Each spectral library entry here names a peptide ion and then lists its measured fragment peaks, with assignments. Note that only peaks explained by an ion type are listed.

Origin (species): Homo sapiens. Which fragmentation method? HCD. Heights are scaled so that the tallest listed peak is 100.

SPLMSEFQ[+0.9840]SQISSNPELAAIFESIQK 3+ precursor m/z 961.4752
101.072	33	imm(Q)
102.056	24	imm(E)
104.053	13	imm(M)
120.081	81	imm(F)
129.103	39	y1-H2O
130.087	23	y1-NH3
147.113	49	y1
157.097	17	a2
167.082	13	b2-H2O
173.129	13	internal IS-CO
183.149	18	internal PL-CO
185.093	21	b2
185.129	13	internal LA
199.108	37	internal PE-CO
201.124	22	internal IS
202.083	13	internal SN
211.144	15	internal PL
212.104	14	internal NP
215.140	27	internal EL-CO
216.099	27	internal SQ
227.103	100	internal PE
242.151	15	internal QI
243.132	21	internal EL
257.160	12	y2-H2O
258.145	26	y2-NH3
275.171	23	y2
277.119	19	internal EF
298.176	42	b3
340.188	45	internal PEL
341.146	14	internal NPE
364.150	11	internal SEF
388.255	14	y3
401.222	12	a4
411.224	22	internal PELA
429.220	23	b4
461.204	12	internal LMSE
475.289	36	y4
482.261	15	internal PELAA
604.332	26	y5
627.281	14	b6-H2O
645.285	22	b6
673.371	46	y12++
751.399	78	y6
792.360	18	b7
864.486	48	y7
921.406	42	b8
935.520	77	y8
990.434	11	b9-H2O
1006.560	70	y9
1118.481	23	b10-H2O
1136.493	60	b10
1230.659	12	y11-H2O
1248.670	18	y11
1249.572	35	b11
1336.615	15	b12
1345.742	82	y12
1520.659	15	b14-NH3
Reliability: secure, 98%

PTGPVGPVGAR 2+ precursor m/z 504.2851
127.086	10	internal GP-CO
155.081	25	internal GP
158.092	6	y1-NH3
169.133	22	internal PV-CO
171.112	36	a2
175.119	27	y1
181.096	9	b2-H2O
197.128	7	internal PV
199.107	19	b2
238.118	17	b3-H2O
254.149	8	internal GPV
256.128	8	b3
303.177	8	y3
376.723	12	y8++
482.270	5	y5-NH3
499.298	28	y5
539.292	10	y6-NH3
556.319	84	y6
655.387	30	y7
752.439	31	y8
792.439	6	y9-NH3
809.461	100	y9
910.508	70	y10
Reliability: secure, 99%

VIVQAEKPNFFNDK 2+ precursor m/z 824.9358
120.081	33	imm(F)
129.103	23	y1-H2O
130.086	7	y1-NH3
147.113	14	y1
185.165	65	a2
212.102	2	internal PN
213.160	90	b2
228.134	26	internal VQ
262.139	18	y2
299.170	13	internal VQA
312.228	23	b3
329.146	4	internal QAE
341.221	5	internal IVQ
359.171	5	internal PNF
376.183	30	y3
412.253	5	internal IVQA
428.213	4	internal VQAE
511.325	13	b5
523.247	12	y4
605.300	12	y10++
640.367	6	b6
660.324	12	y11-H2O++
660.817	17	y11-NH3++
669.325	13	y11++
669.831	16	y11++ M+1
718.862	54	y12++
735.305	5	internal PNFFND
775.400	19	y13++
816.415	4	precursor-NH3++
863.399	12	y7-H2O
881.414	100	y7
992.473	5	y8-NH3
1009.505	32	y8
1121.525	5	y9-NH3
1138.558	32	y9
1209.593	48	y10
1320.618	22	y11-NH3
1337.666	20	y11
1419.684	6	y12-NH3
1436.719	21	y12
Reliability: secure, 99%

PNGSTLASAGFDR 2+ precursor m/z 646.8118
120.081	10	imm(F)
175.118	36	y1
184.108	10	a2
195.076	9	b2-NH3
212.102	48	b2
216.097	14	internal SAG
230.113	7	internal ASA
251.114	3	b3-H2O
269.123	25	b3
338.146	10	b4-H2O
339.131	9	b4-NH3
356.156	14	b4
439.194	8	b5-H2O
494.233	17	y4
552.281	4	b6-H2O
565.273	20	y5
570.290	8	b6
637.805	16	precursor-H2O++
638.298	14	precursor-NH3++
652.302	70	y6
723.338	100	y7
836.421	49	y8
937.468	50	y9
1024.504	25	y10
1081.522	67	y11
1195.561	46	y12
Reliability: secure, 99%

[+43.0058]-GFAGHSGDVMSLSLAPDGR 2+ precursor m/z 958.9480
110.072	100	imm(H)
120.081	45	imm(F)
158.092	3	y1-NH3
167.093	16	internal GH-CO
175.119	12	y1
195.088	14	internal GH
197.103	3	internal HS-CO
213.088	3	internal PD
215.115	4	y2-NH3
225.098	6	internal HS
232.141	82	y2
248.104	15	b2
266.126	4	internal AGH
282.120	4	internal GHS
319.140	11	b3
347.169	2	y3
397.147	7	internal HSGD
427.194	12	y4-NH3
444.220	23	y4
485.226	10	a5
498.233	5	y5-NH3
513.221	10	b5
515.258	16	y5
600.252	5	b6
628.345	4	y6
715.375	16	y7
772.305	5	b8
828.461	6	y8
871.377	4	b9
915.493	12	y9
1028.515	3	y10-H2O
1046.532	18	y10
1145.597	17	y11
1260.624	6	y12
1317.649	12	y13
1404.681	16	y14
Reliability: secure, 99%

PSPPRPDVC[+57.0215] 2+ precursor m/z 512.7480
157.097	48	a2
167.082	5	b2-H2O
179.048	26	y1
185.092	10	b2
278.117	6	y2
282.150	26	b3
420.708	38	y7++
563.293	37	internal PPRPD
646.303	7	y5
662.363	12	internal PPRPDV
743.350	100	y6
747.384	7	b7
840.402	94	y7
927.432	51	y8
Reliability: secure, 99%